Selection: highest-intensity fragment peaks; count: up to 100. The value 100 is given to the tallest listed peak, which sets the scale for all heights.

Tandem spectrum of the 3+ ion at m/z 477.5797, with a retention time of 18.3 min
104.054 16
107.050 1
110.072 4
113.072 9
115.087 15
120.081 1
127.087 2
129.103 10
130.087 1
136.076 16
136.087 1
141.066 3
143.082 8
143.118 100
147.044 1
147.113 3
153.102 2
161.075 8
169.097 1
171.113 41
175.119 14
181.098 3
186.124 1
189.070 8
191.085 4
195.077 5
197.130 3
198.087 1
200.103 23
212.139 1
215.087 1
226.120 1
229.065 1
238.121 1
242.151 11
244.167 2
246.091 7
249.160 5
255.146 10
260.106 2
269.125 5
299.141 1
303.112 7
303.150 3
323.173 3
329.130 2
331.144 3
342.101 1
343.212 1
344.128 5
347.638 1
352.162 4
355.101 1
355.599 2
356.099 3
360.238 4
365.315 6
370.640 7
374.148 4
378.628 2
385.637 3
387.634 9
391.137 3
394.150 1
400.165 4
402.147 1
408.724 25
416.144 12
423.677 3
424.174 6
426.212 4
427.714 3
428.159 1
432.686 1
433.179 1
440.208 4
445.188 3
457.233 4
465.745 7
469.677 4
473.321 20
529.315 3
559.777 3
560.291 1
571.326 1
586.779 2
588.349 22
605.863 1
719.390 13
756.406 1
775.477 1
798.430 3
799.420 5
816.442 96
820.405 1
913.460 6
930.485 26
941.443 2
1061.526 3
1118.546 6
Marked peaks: y1 175.119, y2 360.238, y3 473.321, y4 588.349, y5 719.390, y6 816.442, y6^2+ 408.724, y7 930.485, y7^2+ 465.745, y8 1061.526, y9 1118.546, y9^2+ 559.777, b2 171.113, b3 242.151, y2-NH3 343.212, y4-NH3 571.326, y6-H2O 798.430, y6-NH3 799.420, y7-NH3 913.460, y7-NH3^2+ 457.233, y10-NH3^2+ 586.779, b2-H2O 153.102, a2 143.118, AA-CO internal 115.087, AA internal 143.082, GM-CO internal 161.075, GM internal 189.070, AAG internal 200.103, MN internal 246.091, AGM internal 260.106, GMN internal 303.112, AAGM internal 331.144, PMD internal 344.128, AGMN internal 374.148, GMNP internal 400.165, Imm-M 104.054
Proposed peptide: AVAAGMNPMDLK[+57.0215]R
Match confidence: 90%
Elemental formula: C59H103N19O18S2; Calculated mass: 1429.7170 Da; Precursor error: +0.2 ppm; Bond coverage: 11 of 12; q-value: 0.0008; Observed mass: 1429.717 Da; Order not shown by the fragments: A1-V2

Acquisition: The proteins had been digested by trypsin. Peptides were fragmented with HCD and the spectra were recorded on Q Exactive.